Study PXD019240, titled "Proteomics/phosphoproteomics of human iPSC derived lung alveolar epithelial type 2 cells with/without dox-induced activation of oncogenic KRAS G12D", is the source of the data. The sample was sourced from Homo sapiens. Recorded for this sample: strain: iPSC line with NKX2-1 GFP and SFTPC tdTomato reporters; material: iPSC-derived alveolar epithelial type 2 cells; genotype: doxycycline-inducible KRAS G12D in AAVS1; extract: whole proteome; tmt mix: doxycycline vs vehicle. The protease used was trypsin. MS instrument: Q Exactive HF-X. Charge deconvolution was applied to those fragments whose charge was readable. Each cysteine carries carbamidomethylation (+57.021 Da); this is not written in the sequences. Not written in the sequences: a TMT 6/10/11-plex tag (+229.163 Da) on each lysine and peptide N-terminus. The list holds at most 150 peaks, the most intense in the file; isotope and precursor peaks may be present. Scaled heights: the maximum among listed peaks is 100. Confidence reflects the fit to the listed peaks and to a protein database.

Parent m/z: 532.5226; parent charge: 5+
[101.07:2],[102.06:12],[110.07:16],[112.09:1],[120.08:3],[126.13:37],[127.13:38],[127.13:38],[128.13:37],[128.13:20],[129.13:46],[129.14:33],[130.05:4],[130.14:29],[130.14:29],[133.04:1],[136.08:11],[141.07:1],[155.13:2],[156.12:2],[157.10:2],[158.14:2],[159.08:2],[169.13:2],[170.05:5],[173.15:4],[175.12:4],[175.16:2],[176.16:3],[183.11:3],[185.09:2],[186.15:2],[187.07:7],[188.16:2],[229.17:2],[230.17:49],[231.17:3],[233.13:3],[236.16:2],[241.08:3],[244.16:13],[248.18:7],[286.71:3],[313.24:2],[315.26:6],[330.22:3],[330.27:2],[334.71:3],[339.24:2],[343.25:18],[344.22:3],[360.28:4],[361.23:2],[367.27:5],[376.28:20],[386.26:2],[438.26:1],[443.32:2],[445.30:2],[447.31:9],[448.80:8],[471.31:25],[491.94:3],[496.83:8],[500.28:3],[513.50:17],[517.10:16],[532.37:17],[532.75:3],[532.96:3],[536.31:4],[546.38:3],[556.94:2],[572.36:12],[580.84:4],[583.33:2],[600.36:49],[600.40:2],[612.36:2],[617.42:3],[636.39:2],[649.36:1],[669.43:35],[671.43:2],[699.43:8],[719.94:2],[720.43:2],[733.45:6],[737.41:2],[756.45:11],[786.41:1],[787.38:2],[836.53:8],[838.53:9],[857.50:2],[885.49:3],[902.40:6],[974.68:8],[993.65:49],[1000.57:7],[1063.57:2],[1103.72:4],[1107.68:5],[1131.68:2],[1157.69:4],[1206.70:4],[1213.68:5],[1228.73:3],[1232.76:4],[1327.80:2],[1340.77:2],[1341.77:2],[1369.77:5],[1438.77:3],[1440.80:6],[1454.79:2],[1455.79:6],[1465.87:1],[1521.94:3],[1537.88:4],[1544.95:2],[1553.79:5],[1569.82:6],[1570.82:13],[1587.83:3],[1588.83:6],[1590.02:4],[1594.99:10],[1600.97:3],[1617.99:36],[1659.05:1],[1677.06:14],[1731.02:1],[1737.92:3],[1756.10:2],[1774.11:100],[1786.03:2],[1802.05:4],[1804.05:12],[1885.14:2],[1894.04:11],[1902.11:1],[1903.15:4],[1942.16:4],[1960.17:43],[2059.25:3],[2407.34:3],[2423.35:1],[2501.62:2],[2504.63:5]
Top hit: IQEVGEPSKEEKAVAK
Chance of being right: 0.99
Modifications: only the fixed ones
Calculated mass: 2657.5775 Da
Explained intensity: 59%
Cleavages seen: 15 of 15
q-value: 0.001
Taxon: Homo sapiens
Order not fixed by the main ion series: none
Ions assigned: 1774.11 = y10, 230.17 = tag ion, 600.36 = b3, 129.13 = tag reporter, 1960.17 = y12, 127.13 = tag reporter, 127.13 = tag reporter, 126.13 = tag reporter, 128.13 = tag reporter, 129.14 = tag reporter, 130.14 = tag reporter, 130.14 = tag reporter, 471.31 = b2, 376.28 = y1, 128.13 = tag reporter, 343.25 = b1, 1677.06 = y9, 102.06 = imm E, 572.36 = a3, 756.45 = b5, 447.31 = y2, 699.43 = b4, 974.68 = y5, 187.07 = int GE, 315.26 = a1, 1537.88 = b10-18, 1590.02 = y8, 1103.72 = y6, 1942.16 = y12-18, 1157.69 = int PSKEEK, 1903.15 = y11, 1232.76 = y7, 546.38 = y3, 231.17 = tag ion M+1, 617.42 = y4, 2059.25 = y13, 885.49 = b6, 1756.10 = y10-18, 159.08 = int GE-28, 157.10 = int VG, 101.07 = imm Q, 1885.14 = y11-18, 443.32 = a2, 671.43 = a4, 857.50 = a6, 185.09 = int PS, 583.33 = b3-17, 445.30 = int SK, 1659.05 = y9-18